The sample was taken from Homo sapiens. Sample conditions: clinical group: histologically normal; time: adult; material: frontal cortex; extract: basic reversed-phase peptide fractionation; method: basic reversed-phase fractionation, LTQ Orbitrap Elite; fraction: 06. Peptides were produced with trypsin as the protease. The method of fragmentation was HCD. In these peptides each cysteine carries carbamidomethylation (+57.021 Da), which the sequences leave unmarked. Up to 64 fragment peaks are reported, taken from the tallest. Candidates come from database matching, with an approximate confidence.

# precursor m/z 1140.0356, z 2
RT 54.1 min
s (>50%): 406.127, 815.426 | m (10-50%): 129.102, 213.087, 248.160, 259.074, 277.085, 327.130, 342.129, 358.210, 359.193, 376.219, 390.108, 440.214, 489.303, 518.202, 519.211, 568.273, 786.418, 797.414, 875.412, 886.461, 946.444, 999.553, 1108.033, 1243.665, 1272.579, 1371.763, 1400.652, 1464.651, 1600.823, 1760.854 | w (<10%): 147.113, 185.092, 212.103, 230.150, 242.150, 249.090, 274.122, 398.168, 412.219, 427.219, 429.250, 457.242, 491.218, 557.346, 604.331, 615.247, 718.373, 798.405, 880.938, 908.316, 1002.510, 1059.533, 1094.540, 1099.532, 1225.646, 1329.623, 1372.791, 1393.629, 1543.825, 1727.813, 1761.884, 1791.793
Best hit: M[Oxidation]EEICGGDKPFLAPNDLQTK [high, 99%]
Mods: oxidation on M1
Theoretical neutral mass: 2278.0610 Da
Error: -1.9 ppm
Share of listed intensity explained: 85%
Bond coverage: 16 of 19
Protein match: Atlastin-1 (ATL1, Q8WXF7)
Position in protein: 371-390
Residues the ladder does not order: M1-E2, G7-D8, P10-F11
Peak labels: [(815.426, "y7"), (406.127, "b3"), (1243.665, "y11"), (886.461, "y8"), (277.085, "b2"), (248.160, "y2"), (327.130, "int(PND)"), (342.129, "b3-CH4SO"), (390.108, "int(CGGD)"), (489.303, "y4"), (359.193, "y3-NH3"), (519.211, "b4"), (358.210, "y3-H2O"), (568.273, "int(PNDLQ)"), (129.102, "y1-H2O"), (1600.823, "y15"), (376.219, "y3"), (1108.033, "precursor-CH4SO^2"), (1371.763, "y12"), (1400.652, "b13-CH4SO"), (797.414, "y7-H2O"), (213.087, "b2-CH4SO"), (1760.854, "y16"), (440.214, "int(PNDL)"), (1464.651, "b13"), (999.553, "y9"), (259.074, "b2-H2O"), (212.103, "int(PN)"), (491.218, "a4"), (230.150, "y2-H2O"), (429.250, "int(PFLA)"), (604.331, "y5"), (147.113, "y1"), (908.316, "b8"), (615.247, "b5-CH4SO"), (798.405, "y7-NH3"), (249.090, "a2"), (718.373, "y6"), (1225.646, "y11-H2O"), (242.150, "int(LQ)"), (880.938, "y16^2"), (398.168, "int(APND)"), (274.122, "int(IC)"), (1329.623, "b12-CH4SO"), (1543.825, "y14")]